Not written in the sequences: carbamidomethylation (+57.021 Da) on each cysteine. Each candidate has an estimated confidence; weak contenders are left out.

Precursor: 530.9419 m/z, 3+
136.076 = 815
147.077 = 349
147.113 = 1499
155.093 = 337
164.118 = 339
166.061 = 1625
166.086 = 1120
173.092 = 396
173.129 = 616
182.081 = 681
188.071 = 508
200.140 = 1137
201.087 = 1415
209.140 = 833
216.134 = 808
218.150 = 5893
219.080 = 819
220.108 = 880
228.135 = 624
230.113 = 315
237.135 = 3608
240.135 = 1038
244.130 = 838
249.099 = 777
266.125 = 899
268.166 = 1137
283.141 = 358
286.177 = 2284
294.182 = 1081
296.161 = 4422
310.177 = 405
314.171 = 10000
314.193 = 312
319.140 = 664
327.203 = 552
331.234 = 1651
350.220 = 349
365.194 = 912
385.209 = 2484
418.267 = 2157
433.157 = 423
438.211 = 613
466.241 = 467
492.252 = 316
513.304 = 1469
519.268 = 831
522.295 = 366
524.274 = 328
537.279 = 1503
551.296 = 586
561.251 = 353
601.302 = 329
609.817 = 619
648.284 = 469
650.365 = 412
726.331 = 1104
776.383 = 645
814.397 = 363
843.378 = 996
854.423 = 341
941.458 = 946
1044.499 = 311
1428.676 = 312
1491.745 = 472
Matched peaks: y1 +F (166.086) | y2 +K (294.182) | y4 +TE (524.274) | y6 +SD (726.331) | y7 +K (854.423) | y8 +S (941.458) | y13 (1491.745) | b2 +VH (237.135) | b3 +Q (365.194) | b4 +T (466.241) | b5 +A (537.279) | b6 +I (650.365) | b5-H2O (519.268) | a2 (209.140)
What it could be: {"VHQTAISKSDTEKF": "almost certain"}
Mods: none; Molecular formula: C69H111N19O24; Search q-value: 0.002; Protein: CSD domain-containing protein (cey-3, P91398); Species: Caenorhabditis elegans; Observed mass: 1589.804 Da; Residues whose order the peaks leave open: S9-D10, T11-E12

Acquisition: The material is from Caenorhabditis elegans. Sample conditions: strain: syp-4::ha(ie29); gfp::cosa-1(meIs8); genotype: HA-tagged SYP-4, GFP-tagged COSA-1; material: meiotic nuclei from germline; time: young adult (48 hours after L1); medium: peptone-enriched nematode growth medium with E. coli OP50; treatment: bait: anti-HA antibody (SYP-4::HA); extract: anti-HA immunoprecipitation, in-gel digestion. enzyme=chymotrypsin.